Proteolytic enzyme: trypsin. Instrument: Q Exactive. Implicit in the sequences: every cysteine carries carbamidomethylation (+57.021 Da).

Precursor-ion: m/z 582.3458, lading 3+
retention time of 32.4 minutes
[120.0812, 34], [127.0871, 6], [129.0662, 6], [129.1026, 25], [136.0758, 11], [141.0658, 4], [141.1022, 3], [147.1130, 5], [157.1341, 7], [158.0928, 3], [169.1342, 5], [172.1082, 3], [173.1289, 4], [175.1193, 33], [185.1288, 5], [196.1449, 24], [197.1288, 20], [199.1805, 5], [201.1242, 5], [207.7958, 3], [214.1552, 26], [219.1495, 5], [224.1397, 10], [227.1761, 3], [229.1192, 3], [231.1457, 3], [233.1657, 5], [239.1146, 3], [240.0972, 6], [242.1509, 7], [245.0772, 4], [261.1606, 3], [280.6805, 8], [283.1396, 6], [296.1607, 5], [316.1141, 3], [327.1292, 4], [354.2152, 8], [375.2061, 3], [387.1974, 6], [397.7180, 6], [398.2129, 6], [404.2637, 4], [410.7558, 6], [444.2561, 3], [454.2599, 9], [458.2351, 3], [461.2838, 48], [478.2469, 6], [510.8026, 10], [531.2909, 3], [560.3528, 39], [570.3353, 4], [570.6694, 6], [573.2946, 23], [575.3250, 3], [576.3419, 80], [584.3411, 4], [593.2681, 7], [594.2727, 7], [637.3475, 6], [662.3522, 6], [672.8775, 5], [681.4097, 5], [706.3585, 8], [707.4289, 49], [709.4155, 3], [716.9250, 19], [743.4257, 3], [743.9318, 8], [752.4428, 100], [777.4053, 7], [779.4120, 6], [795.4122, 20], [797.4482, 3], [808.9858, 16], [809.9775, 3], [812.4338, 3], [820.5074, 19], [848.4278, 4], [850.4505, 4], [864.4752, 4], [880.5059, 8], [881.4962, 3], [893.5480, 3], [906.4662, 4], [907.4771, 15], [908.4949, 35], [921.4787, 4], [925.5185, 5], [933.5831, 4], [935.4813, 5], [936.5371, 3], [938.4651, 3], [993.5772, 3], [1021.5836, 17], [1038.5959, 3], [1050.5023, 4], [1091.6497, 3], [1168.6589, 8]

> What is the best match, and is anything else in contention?
1. QLAANRGTILFVGTKR (confidence 0.99)

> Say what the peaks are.
120.0812 immonium F, 157.1341 internal LA-CO, 158.0928 y1-NH3, 175.1193 y1, 185.1288 internal LA, 199.1805 internal IL-CO, 214.1552 a2, 224.1397 b2-H2O, 227.1761 internal IL, 231.1457 y4^2, 233.1657 internal LF-CO, 242.1509 b2, 261.1606 internal LF, 280.6805 y5^2, 296.1607 b3-NH3, 354.2152 y6^2, 397.7180 b8-H2O^2, 398.2129 b8-NH3^2, 404.2637 y3, 410.7558 y7^2, 444.2561 y4-NH3, 454.2599 b9-H2O^2, 461.2838 y4, 510.8026 b10-H2O^2, 560.3528 y5, 576.3419 precursor-H2O^3, 584.3411 b11-H2O^2, 637.3475 b6-NH3, 681.4097 y12^2, 707.4289 y6, 716.9250 y13^2, 743.9318 y14-NH3^2, 752.4428 y14^2, 795.4122 b8-NH3, 808.9858 y15^2, 812.4338 b8, 820.5074 y7, 908.4949 b9-NH3, 925.5185 b9, 933.5831 y8, 1021.5836 b10-NH3, 1038.5959 b10, 1091.6497 y10, 1168.6589 b11-NH3

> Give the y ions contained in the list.
y1, y3, y4, y5, y6, y7, y8, y10, y12, y13, y14 and y15.

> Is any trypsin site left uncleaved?
After R6 and K15; 2 in total.

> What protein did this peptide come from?
Small ribosomal subunit protein uS2 (rpsB, A0AAQ0FDK3, Burkholderia cepacia), residues 58 to 73 (not unique: other genes encoding it, 1).

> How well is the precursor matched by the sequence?
Theory gives m/z 582.3442; the error is then +2.7 ppm.